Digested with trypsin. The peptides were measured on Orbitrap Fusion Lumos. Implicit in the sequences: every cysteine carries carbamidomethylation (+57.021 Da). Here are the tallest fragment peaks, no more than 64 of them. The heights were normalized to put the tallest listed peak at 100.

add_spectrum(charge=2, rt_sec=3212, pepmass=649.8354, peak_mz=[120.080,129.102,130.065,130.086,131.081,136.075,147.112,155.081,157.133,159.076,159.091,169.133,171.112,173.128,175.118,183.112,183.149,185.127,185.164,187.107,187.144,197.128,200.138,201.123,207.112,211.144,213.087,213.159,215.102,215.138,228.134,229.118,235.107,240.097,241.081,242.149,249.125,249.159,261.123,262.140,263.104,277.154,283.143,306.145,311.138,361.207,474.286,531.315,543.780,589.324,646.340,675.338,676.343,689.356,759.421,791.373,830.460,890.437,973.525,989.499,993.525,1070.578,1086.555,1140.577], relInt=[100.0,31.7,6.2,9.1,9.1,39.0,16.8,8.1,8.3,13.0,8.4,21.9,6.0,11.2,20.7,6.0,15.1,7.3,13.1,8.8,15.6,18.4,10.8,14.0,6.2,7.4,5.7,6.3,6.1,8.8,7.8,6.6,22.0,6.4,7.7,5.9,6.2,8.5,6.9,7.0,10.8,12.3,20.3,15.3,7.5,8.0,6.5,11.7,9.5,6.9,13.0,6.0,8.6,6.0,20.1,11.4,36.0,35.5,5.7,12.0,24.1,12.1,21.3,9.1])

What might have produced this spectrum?
SAFYALDGLVDK
Conf.: near certain

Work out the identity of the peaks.
120.080 F immonium
136.075 Y immonium
830.460 y8
129.102 y1-H2O
993.525 y9
759.421 y7
147.112 y1
306.145 b3
646.340 y6
159.076 b2
531.315 y5
1140.577 y10
130.086 y1-NH3
131.081 a2
361.207 y3
262.140 y2
474.286 y4

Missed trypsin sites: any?
There are none.

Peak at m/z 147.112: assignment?
The ion y1 gives the peak at m/z 147.112; it corresponds to the last residue (K), charge 1+.

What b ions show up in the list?
b2 and b3.